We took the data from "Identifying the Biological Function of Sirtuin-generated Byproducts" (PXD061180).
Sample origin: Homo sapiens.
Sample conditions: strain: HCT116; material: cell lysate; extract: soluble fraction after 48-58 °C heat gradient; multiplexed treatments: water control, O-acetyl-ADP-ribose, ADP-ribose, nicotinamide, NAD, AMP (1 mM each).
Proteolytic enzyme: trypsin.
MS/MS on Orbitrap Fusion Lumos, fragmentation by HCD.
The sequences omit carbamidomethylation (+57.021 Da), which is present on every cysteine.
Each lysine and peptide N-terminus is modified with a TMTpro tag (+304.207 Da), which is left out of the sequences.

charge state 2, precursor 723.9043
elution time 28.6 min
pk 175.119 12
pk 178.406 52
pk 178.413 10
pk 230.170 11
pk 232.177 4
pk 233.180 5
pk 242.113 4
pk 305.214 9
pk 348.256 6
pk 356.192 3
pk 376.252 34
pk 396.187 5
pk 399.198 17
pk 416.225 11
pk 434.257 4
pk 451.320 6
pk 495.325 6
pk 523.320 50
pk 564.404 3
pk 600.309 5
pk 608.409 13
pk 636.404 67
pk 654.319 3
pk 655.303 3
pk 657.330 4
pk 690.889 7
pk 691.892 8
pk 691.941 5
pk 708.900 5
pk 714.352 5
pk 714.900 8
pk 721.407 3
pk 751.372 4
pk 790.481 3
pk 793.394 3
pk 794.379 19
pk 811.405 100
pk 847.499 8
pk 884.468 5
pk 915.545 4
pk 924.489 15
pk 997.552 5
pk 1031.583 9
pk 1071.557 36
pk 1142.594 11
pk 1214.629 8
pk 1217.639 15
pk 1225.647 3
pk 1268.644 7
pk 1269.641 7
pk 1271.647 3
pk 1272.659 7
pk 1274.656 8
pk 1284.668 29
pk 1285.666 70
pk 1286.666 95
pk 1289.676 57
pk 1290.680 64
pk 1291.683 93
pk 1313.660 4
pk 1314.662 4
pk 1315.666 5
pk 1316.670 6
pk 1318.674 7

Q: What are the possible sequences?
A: AFIPGGPSPGSR
Estimated confidence: confident, 99%

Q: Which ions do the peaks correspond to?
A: y1 175.12, int GPS 242.11, cleaved tag 305.21, a1 348.26, b1 376.25, int PGGPS 396.19, y4-NH3 399.20, y4 416.23, a2 495.33, b2 523.32, y6 600.31, a3 608.41, b3 636.40, y7 657.33, y8 714.35, precursor-H2O++ 714.90, b5 790.48, y9-H2O 793.39, y9-NH3 794.38, y9 811.41, b6 847.50, y10 924.49, b8 1031.58, y11 1071.56

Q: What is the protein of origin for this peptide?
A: Putative phospholipase B-like 2 (PLBD2, Q8NHP8), residues 385 to 396.